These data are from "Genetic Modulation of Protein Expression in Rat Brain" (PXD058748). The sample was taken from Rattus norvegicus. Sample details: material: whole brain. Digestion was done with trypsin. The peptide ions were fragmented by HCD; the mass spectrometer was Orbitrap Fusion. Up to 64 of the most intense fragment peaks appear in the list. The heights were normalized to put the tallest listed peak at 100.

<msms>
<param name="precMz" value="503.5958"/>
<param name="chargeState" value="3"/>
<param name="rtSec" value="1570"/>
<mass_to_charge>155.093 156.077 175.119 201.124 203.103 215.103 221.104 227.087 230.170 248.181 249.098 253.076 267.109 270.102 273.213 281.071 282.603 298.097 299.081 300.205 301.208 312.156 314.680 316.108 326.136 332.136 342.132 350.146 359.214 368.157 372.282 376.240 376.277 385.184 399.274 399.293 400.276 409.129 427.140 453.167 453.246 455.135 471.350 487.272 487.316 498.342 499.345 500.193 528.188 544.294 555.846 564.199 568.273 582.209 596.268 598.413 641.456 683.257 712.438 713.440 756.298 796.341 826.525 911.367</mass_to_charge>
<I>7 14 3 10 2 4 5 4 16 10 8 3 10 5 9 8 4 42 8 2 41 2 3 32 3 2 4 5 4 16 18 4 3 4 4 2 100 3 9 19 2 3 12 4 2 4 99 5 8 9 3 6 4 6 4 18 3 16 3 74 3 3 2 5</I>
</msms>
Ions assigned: y1 at 156.077, int. VD at 215.103, y3^2 at 227.087, cleaved tag at 230.170, int. EH-18 at 249.098, int. EH at 267.109, a1 at 273.213, y4-18^2 at 282.603, y2-18 at 298.097, b1 at 301.208, y2 at 316.108, y5^2 at 342.132, int. TEH-18 at 350.146, int. TEH at 368.157, a2 at 372.282, b2 at 400.276, int. EHC(cam)-18 at 409.129, int. EHC(cam) at 427.140, y3 at 453.167, a3 at 471.350, b3 at 499.345, int. TEHC(cam) at 528.188, y4-18 at 564.199, y4 at 582.209, b4 at 598.413, y5 at 683.257, b5 at 713.440, y6 at 796.341, b6 at 826.525, y7 at 911.367
Peptide matches:
* (tmt)-AVVVDITEHC(cam)H	99%
Mods: a TMT 6/10/11-plex tag on the N-terminus and carbamidomethylation on C10 | Calculated mass: 1507.7656 Da | Intensity explained: 81% | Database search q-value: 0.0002 | From protein: High affinity copper uptake protein 1 (Slc31a1, Q9JK41) | Residues: 177-187 | Order taken from the database: none